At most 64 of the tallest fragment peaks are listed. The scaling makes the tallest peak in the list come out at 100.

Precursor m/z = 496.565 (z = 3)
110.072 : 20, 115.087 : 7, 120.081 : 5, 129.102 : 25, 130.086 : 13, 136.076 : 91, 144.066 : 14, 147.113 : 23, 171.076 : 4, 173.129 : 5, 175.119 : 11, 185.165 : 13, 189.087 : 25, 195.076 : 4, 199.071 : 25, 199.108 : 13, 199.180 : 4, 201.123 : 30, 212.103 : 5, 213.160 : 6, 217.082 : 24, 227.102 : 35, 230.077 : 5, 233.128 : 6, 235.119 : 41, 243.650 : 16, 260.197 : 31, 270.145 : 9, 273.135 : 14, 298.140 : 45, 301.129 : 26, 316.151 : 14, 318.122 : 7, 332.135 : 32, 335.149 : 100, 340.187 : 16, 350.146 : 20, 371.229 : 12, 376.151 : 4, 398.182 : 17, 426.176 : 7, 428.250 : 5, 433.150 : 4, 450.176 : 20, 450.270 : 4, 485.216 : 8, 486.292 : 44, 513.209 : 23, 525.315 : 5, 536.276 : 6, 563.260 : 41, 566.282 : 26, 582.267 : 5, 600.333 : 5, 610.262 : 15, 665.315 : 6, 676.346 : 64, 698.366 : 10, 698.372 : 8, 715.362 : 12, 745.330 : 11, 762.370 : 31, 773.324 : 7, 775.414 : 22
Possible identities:
#1 DPHYPYDNPELK [99%]
PTMs: none; Monoisotopic mass: 1486.6729 Da; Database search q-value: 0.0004; Observed mass: 1486.673 Da
Assignments: [(136.076, "imm(Y)"), (486.292, "y4"), (332.135, "b3-H2O"), (260.197, "y2"), (129.102, "y1-H2O"), (513.209, "b4"), (147.113, "y1"), (350.146, "b3"), (110.072, "imm(H)"), (398.182, "internal PHY"), (340.187, "internal PEL"), (243.650, "y4 2+"), (610.262, "b5"), (130.086, "y1-NH3"), (371.229, "y3-H2O"), (715.362, "y6"), (745.330, "a6"), (485.216, "a4"), (773.324, "b6"), (582.267, "a5"), (600.333, "y5"), (376.151, "internal PYD"), (195.076, "b2-H2O")]

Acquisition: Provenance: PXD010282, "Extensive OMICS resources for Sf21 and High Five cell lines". Species listed for the study: Spodoptera frugiperda and Trichoplusia ni. Sample conditions: strain: Sf21; material: cells; extract: tryptic peptides, high pH reversed-phase prefractionated; method: MaxQuant Andromeda peak list, HCD FTMS. The proteins had been digested by trypsin. The peak lists were processed by MaxQuant, which moves fragments of known charge to their 1+ m/z.